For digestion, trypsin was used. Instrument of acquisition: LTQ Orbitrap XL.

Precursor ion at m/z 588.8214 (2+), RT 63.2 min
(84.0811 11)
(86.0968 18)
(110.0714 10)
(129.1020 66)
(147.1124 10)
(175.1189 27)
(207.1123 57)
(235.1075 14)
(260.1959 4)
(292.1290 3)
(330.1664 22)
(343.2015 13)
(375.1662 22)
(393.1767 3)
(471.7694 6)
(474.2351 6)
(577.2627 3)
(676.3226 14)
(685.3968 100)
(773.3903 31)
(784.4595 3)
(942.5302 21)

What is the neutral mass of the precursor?
With 1.00728 as the proton mass, (m/z − 1.00728) × 2 = 1175.628 Da.

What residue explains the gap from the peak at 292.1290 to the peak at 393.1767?
A residue mass of 101.0477, that of threonine (T), matches the observed gap of 101.0477.

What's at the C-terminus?
Arginine [R].

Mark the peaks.
175.1189 is y1; 685.3968 is y6; 343.2015 is y6 2+; 784.4595 is y7; 942.5302 is y9; 471.7694 is y9 2+; 235.1075 is b2; 292.1290 is b3; 393.1767 is b4; 375.1662 is b4-H2O; 474.2351 is b5-H2O; 207.1123 is a2; 84.0811 is Imm-K-NH3

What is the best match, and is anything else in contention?
SFGTVPAKVDR, probability 99%

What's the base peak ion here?
m/z 685.3968, ion y6, the last 6 residues (PAKVDR), charge 1+.

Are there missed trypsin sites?
1; cleavage was missed after K8.

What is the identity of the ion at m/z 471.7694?
Assignment for m/z 471.7694: y9 2+, i.e. the last 9 residues (GTVPAKVDR), charge 2+.